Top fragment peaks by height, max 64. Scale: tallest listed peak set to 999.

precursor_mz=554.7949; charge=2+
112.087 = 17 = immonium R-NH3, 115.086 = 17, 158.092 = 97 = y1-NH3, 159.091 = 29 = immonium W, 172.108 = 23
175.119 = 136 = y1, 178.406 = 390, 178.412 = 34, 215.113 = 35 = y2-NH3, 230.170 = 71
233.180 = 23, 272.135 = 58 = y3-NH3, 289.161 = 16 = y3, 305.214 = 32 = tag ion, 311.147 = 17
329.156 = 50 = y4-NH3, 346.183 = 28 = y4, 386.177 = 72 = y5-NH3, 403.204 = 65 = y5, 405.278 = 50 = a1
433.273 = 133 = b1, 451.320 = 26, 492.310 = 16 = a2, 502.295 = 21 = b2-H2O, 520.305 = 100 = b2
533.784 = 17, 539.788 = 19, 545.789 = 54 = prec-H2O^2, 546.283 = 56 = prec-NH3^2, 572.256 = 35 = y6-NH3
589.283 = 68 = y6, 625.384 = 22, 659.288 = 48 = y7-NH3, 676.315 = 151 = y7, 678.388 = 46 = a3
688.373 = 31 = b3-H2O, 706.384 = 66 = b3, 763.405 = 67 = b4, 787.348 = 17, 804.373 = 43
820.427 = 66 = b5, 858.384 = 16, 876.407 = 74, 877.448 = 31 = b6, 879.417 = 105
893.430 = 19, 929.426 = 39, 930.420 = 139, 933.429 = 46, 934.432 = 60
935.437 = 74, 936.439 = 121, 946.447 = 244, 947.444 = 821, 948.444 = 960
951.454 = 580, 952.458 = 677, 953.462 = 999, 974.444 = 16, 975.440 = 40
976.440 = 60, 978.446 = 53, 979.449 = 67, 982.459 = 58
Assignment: (tmtpro)-QSWGGGGR, 0.99
Monoisotopic mass: 1107.5746 Da
Explained intensity: 22%
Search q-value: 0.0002
Source protein: Low density lipoprotein receptor adapter protein 1 (LDLRAP1, Q5SW96)
Residues: 20-27
Measured neutral mass: 1107.575 Da

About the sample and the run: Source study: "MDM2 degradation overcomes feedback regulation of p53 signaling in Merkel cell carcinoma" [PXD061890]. Taxonomy: Homo sapiens. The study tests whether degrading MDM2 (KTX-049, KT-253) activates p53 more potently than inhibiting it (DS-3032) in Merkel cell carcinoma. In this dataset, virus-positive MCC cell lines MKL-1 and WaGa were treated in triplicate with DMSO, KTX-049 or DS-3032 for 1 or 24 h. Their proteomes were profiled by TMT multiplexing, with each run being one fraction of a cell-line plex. The protease here was trypsin. Fragmentation was carried out by HCD, with Orbitrap Fusion Lumos as the instrument.